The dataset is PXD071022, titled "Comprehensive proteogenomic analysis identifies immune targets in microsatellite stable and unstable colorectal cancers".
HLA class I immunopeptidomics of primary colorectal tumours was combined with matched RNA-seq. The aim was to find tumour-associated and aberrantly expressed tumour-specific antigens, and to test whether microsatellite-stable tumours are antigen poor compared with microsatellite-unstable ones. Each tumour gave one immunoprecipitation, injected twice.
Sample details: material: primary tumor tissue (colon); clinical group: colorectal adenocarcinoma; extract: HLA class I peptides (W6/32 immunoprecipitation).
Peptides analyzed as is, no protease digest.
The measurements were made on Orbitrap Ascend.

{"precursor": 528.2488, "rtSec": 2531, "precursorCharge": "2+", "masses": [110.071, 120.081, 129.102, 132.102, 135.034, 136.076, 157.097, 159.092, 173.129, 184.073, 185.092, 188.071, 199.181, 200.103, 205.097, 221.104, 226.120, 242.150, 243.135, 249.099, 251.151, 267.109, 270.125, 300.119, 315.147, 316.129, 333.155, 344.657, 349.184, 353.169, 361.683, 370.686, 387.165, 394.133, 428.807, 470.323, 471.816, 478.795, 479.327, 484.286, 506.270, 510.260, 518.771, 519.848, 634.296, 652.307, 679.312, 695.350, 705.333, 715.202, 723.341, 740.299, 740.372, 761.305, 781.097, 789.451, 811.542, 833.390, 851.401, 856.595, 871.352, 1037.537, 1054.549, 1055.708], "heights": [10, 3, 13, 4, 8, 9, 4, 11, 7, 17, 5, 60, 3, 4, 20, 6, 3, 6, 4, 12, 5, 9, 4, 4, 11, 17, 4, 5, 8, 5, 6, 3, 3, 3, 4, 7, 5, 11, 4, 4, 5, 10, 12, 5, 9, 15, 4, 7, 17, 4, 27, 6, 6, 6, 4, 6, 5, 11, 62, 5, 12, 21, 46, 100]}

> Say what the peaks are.
y1 at 205.097 | y2 at 333.155 | b2 at 251.151 | b6 at 652.307 | b7 at 723.341 | b8 at 851.401 | y2-H2O at 315.147 | y2-NH3 at 316.129 | y3-NH3 at 387.165 | b6-H2O at 634.296 | b7-H2O at 705.333 | b7-H2O^2+ at 353.169 | b8-H2O at 833.390 | a7 at 695.350 | immonium H at 110.071 | immonium W at 159.092

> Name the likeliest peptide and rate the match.
LHDQGTAQW, probability 0.99

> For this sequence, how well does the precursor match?
The error is -0.2 ppm relative to the theoretical m/z of 528.2489.

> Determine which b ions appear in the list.
b2, b6, b7 and b8.

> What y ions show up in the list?
y1 and y2.

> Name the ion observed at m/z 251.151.
m/z 251.151 is assigned as b2, that is, the first 2 residues (LH), charge 1+.